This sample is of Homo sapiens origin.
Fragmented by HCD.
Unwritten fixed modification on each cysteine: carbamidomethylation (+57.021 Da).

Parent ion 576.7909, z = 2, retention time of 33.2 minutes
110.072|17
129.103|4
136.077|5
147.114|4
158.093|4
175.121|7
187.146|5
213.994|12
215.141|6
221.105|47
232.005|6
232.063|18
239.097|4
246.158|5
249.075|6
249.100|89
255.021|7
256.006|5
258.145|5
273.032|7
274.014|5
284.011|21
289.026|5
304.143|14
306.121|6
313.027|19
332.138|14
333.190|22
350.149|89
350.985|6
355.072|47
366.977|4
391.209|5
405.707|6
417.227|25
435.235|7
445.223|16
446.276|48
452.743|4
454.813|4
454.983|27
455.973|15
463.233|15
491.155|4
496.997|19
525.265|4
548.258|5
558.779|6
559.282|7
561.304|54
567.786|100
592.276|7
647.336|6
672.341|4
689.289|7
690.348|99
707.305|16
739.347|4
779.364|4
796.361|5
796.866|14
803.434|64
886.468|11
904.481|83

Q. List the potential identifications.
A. (pyro)-QHTLEDLSAR
Confidence: 0.99

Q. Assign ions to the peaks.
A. immonium H (110.072); y1-17 (158.093); y1 (175.121); int. TL-28 (187.146); int. TL (215.141); a2 (221.105); y2 (246.158); b2 (249.100); b3-18 (332.138); y3 (333.190); b3 (350.149); a4 (435.235); b4-18 (445.223); y4 (446.276); y8^2 (452.743); b4 (463.233); y5 (561.304); p-18^2 (567.786); b5 (592.276); y6-18 (672.341); b6-18 (689.289); y6 (690.348); b6 (707.305); y7 (803.434); y8-18 (886.468); y8 (904.481)

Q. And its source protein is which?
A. Short coiled-coil protein (SCOC, Q9UIL1), residues 108 to 117.

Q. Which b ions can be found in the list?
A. b2, b3, b4, b5 and b6.

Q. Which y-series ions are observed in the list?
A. y1, y2, y3, y4, y5, y6, y7 and y8.